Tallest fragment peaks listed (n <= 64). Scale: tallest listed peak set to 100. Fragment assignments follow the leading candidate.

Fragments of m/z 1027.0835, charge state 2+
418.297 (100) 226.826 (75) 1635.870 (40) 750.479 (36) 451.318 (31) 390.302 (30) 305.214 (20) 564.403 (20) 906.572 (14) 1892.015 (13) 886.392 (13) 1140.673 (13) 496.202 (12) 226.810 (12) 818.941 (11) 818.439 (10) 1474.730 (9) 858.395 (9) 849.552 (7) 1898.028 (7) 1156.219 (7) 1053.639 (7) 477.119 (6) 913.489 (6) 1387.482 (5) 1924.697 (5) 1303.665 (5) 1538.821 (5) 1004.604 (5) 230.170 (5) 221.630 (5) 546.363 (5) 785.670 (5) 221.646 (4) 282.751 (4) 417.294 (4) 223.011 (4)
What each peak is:
451.318,y1 +K(tmtpro)
564.403,y2 +L
750.479,y3 +W
849.552,y4 +V
906.572,y5 +G
1053.639,y6 +F
1140.673,y7 +S
1538.821,y11
1635.870,y12 +P
818.439,y12^2
418.297,b1 +(tmtpro)-L
913.489,b6
1303.665,b10
390.302,a1
496.202,internal PGPED
305.214,tag ion
818.941,y12^2 isotope
Proposed peptides: {"(tmtpro)-LPGPEDSFGVWLK(tmtpro)": "99%"}
Modifications: a TMTpro tag on the N-terminus and a TMTpro tag on K13
Calculated monoisotopic mass: 2052.1541 Da
Precursor mass error: -0.8 ppm
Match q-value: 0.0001
Organism: Bdellovibrio bacteriovorus
Observed mass: 2052.152 Da

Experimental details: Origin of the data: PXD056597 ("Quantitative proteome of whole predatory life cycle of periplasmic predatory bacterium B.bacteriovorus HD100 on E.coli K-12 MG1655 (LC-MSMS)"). Organism(s): Bdellovibrio bacteriovorus HD100. Sample conditions: strain: HD100 and K-12 MG1655; material: cell pellet; genotype: wild type; medium: Ca/HEPES buffer. Digestion: trypsin. Acquired on Orbitrap Fusion Lumos.